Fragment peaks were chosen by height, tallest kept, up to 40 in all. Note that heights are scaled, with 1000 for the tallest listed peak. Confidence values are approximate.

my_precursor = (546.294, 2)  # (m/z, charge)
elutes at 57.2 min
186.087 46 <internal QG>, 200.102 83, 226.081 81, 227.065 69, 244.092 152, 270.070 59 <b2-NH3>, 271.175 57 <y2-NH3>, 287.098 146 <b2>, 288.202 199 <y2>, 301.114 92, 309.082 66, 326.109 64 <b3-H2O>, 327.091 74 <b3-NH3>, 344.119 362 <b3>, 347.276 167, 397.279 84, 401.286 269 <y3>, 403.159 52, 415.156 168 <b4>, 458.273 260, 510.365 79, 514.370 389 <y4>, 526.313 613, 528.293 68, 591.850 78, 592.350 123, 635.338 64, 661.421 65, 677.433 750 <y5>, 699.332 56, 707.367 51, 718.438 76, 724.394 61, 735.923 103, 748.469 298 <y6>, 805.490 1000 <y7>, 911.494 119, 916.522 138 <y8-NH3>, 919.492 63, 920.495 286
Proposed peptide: (carb)-DQGAYLILR
Est. probability: 99%
Elemental formula: C48H78N14O15
Theoretical neutral mass: 1090.5771 Da
Share of listed intensity explained: 57%
Protein match: Protein HGH1 homolog (HGH1, Q9BTY7)
Location: 308-316
Species: Homo sapiens
Precursor neutral mass: 1090.573 Da
Residues whose order the peaks leave open: D1-Q2, L8-R9

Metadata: Organism(s): Homo sapiens. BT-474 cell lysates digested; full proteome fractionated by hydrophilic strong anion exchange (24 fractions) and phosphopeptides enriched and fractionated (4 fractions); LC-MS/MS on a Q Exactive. Sample conditions: strain: BT-474; material: cultured breast cancer cells; extract: full proteome, hydrophilic strong anion exchange fractionation; fraction: 9. The peptides result from digestion with trypsin. Fragmentation by HCD.